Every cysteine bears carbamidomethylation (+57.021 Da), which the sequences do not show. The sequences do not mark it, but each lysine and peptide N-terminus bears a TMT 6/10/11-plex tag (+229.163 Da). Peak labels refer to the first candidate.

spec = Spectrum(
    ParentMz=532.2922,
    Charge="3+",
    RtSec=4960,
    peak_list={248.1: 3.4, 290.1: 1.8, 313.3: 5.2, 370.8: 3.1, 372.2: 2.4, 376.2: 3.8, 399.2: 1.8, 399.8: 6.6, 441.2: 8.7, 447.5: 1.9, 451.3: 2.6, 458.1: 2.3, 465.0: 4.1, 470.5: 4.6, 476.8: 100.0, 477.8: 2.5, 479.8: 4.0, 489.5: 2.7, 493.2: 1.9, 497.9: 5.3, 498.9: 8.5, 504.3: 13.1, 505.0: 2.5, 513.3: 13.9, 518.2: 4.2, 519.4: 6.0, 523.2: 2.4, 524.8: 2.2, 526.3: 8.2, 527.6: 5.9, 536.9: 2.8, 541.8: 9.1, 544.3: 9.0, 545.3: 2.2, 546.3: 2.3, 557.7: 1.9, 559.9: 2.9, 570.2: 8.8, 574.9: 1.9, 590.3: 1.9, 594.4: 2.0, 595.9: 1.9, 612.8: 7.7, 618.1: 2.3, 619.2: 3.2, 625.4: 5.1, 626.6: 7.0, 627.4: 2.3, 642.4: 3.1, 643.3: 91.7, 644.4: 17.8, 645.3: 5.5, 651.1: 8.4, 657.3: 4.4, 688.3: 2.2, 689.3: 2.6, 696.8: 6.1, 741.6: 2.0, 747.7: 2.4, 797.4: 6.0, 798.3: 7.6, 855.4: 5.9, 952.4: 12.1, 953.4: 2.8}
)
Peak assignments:
| m/z | ion |
|---|---|
| 476.8 | y(10)++ |
| 504.3 | b(9)-H2O++ |
| 513.3 | y(5) |
| 541.8 | b(10)++ |
| 544.3 | b(4) |
| 545.3 | b(4) 13C |
| 570.2 | y(6) |
| 643.3 | b(5) |
| 644.4 | b(5) 13C |
| 797.4 | b(7) |
| 798.3 | y(8) |
| 855.4 | y(9) |
| 952.4 | y(10) |
| 953.4 | y(10) 13C |
Possible identities:
1. GGISVPGPMGPSGPR	99%
Modified residues: only the fixed ones
Molecular formula: C66[13C]4H116N19[15N]O20S
Calculated monoisotopic mass: 1593.8500 Da
Precursor error: +3.0 ppm
Cleavages seen: 6 of 14
Precursor neutral mass: 1593.855 Da

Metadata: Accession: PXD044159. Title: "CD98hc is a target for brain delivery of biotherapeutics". The sample was prepared from Homo sapiens. enzyme=trypsin. Spectra were acquired by CID fragmentation; the instrument was Orbitrap Fusion. Low-resolution MS/MS; allow 0.5 m/z on fragment masses.